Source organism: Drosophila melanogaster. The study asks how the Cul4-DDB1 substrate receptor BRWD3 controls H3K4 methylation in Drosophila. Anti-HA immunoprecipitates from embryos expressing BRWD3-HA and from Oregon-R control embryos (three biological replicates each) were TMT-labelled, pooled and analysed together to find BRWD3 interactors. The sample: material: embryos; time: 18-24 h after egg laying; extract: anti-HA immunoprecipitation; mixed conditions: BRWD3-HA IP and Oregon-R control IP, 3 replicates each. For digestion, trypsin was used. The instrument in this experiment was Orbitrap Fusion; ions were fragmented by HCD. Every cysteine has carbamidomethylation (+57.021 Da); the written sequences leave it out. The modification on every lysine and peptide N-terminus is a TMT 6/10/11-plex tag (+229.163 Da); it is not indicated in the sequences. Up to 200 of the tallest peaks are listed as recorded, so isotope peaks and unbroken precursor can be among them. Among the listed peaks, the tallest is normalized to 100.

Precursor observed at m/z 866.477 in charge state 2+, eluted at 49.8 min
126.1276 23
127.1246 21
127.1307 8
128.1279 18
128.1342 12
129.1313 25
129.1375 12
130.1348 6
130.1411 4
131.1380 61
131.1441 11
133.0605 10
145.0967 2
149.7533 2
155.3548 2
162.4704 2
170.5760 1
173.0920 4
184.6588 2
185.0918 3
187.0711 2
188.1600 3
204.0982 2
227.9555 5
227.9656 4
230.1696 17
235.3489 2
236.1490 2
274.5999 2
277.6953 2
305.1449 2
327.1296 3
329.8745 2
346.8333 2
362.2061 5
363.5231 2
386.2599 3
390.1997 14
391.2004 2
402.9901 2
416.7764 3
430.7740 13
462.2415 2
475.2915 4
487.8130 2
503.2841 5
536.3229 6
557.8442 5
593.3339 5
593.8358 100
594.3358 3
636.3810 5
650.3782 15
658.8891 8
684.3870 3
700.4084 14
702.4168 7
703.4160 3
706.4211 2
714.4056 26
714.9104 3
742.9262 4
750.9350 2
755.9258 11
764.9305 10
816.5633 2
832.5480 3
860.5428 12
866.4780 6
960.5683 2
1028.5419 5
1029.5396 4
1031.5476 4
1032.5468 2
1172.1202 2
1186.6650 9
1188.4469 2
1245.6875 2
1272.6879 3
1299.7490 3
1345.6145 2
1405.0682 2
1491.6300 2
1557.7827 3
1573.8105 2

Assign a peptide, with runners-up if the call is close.
CIKPNDLQTAN
Match probability: 99%

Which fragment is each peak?
133.0605 [y(1) +N], 204.0982 [y(2) +A], 305.1449 [y(3) +T], 390.1997 [b(1) +C], 503.2841 [b(2) +I], 860.5428 [b(3) +K], 536.3229 [b(5)²⁺ +PN], 1186.6650 [b(6) +D], 593.8358 [b(6)²⁺], 1299.7490 [b(7) +L], 650.3782 [b(7)²⁺], 714.4056 [b(8)²⁺ +Q], 764.9305 [b(9)²⁺ +T], 187.0711 [y(2)-NH3], 755.9258 [b(9)-H2O²⁺], 362.2061 [a(1)], 475.2915 [a(2)], 832.5480 [a(3)], 866.4780 [prec²⁺], 145.0967 [internal TA-CO], 173.0920 [internal TA], 327.1296 [internal PND], 684.3870 [internal KPND], 230.1696 [whole tag], 126.1276 [tag reporter], 127.1246 [tag reporter], 127.1307 [tag reporter], 128.1279 [tag reporter], 128.1342 [tag reporter], 129.1313 [tag reporter], 129.1375 [tag reporter], 130.1348 [tag reporter], 130.1411 [tag reporter], 131.1380 [tag reporter], 131.1441 [tag reporter], 391.2004 [b(1)+i], 594.3358 [b(6)²⁺+i], 714.9104 [b(8)²⁺+i]

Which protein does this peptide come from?
Unconventional myosin IC (Myo61F, Q23979), residues 595 to 605 (shared; other genes: 1).

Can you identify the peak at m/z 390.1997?
Peak m/z 390.1997 -> b(1): the first residue (C), charge 1+.

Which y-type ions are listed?
y1, y2 and y3.

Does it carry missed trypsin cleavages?
Zero.